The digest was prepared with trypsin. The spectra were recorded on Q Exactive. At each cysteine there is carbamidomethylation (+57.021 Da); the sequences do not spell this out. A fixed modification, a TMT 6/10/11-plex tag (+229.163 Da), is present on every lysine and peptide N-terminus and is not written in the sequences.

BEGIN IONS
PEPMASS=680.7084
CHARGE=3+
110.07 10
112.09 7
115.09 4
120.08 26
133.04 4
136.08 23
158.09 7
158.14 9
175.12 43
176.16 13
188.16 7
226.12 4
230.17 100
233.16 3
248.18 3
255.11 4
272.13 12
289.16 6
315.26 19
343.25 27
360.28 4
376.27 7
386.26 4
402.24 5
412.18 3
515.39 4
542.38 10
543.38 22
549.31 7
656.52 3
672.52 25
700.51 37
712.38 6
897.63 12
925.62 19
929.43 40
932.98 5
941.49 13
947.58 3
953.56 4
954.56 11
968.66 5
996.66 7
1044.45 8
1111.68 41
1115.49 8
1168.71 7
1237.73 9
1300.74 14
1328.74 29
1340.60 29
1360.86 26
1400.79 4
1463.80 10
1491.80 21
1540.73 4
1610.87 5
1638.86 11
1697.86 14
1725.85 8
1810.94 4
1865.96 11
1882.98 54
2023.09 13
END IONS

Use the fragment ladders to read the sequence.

Precursor: m/z 680.7084; charge: 3+; neutral mass: 2039.103 Da.

y ladder, read from the C-terminal end, beginning with water plus a proton (19.018):
y1 175.12: +156.10 = R
y2 289.16: +114.04 = N
y3 402.24: +113.08 = L/I
y4 549.31: +147.07 = F
y5 712.38: +163.07 = Y
y7 929.43: +217.05 = tentatively C(+57.02) + G, order unknown
y8 1044.45: +115.02 = D
y9 1115.49: +71.04 = A
y11 1340.60: +225.11 = tentatively P + Q, order unknown
y12 1697.86: +357.26 = K(+229.16)
What remains between the final y ion and the whole peptide (MH+)? 342.25 = L/I with the terminal +229.16

b series | from N-terminus | start H+ (1.007):
b1 343.25: +342.24 = L/I with the terminal +229.16
b2 700.51: +357.26 = K(+229.16)
b4 925.62: +225.11 = tentatively P + Q, order unknown
b5 996.66: +71.04 = A
b6 1111.68: +115.02 = D
b7 1168.71: +57.03 = G
b8 1328.74: +160.03 = C(+57.02)
b9 1491.80: +163.06 = Y
b10 1638.86: +147.06 = F
Taking water and the last b ion from MH+ leaves 383.24 = a gap, left open

These singly charged ions give only part of the sequence: LK(225.11 Da)ADGCYFLNR. L = Leu or Ile.

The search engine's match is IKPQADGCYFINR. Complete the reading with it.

225.11 = PQ (calculated 225.111)
Total: 2039.103 Da calculated, 2039.103 Da from the precursor.

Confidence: 0.99
Assignments:
y1 +R 175.12
y2 +N 289.16
y3 +I 402.24
y4 +F 549.31
y5 +Y 712.38
y7 +GC 929.43
y8 +D 1044.45
y9 +A 1115.49
y11 +PQ 1340.60
y12 +K 1697.86
b1 +I 343.25
b2 +K 700.51
b4 +PQ 925.62
b5 +A 996.66
b6 +D 1111.68
b7 +G 1168.71
b8 +C 1328.74
b9 +Y 1491.80
b10 +F 1638.86
y1-NH3 158.09
y2-NH3 272.13
a1 315.26
a2 672.52
a4 897.63
a5 968.66
a8 1300.74
a9 1463.80
a10 1610.87
int. PQ 226.12
int. PQAD 412.18
immonium R-NH3 112.09
immonium F 120.08
immonium C(cam) 133.04
immonium Y 136.08
cleaved tag 230.17